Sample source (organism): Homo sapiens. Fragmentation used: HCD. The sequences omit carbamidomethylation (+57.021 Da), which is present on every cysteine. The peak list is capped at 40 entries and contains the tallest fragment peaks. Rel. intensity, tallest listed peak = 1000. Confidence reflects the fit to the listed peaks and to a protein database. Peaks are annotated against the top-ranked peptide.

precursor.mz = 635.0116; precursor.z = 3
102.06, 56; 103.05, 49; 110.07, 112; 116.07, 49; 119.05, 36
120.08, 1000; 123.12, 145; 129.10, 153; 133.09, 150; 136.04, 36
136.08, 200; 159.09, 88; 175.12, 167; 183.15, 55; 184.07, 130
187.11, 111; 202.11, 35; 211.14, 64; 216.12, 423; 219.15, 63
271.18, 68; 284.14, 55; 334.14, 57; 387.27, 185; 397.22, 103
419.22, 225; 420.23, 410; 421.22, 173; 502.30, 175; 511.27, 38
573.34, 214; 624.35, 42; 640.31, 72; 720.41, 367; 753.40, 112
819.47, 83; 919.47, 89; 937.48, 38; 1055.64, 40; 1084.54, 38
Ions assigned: 102.06 [imm(E)] | 120.08 [imm(F)] | 159.09 [imm(W)] | 175.12 [y1] | 183.15 [a2] | 211.14 [b2] | 271.18 [y2-NH3] | 284.14 [PW internal] | 334.14 [FAD internal] | 387.27 [y3] | 397.22 [b3] | 502.30 [y4] | 511.27 [PWLN internal] | 573.34 [y5] | 624.35 [b5] | 640.31 [PWLNE internal] | 720.41 [y6] | 753.40 [b6] | 819.47 [y7] | 919.47 [b8-H2O] | 937.48 [b8] | 1084.54 [b9]
Possible sequences:
1. IPWLNEPSFVFADVIR	0.99
Calculated mass: 1902.0040 Da
Error: +4.7 ppm
Share of listed intensity explained: 55%
Bonds covered: 11 of 15
Protein match: Semaphorin-4D (SEMA4D, Q92854)
Organism: Homo sapiens
Observed mass: 1902.013 Da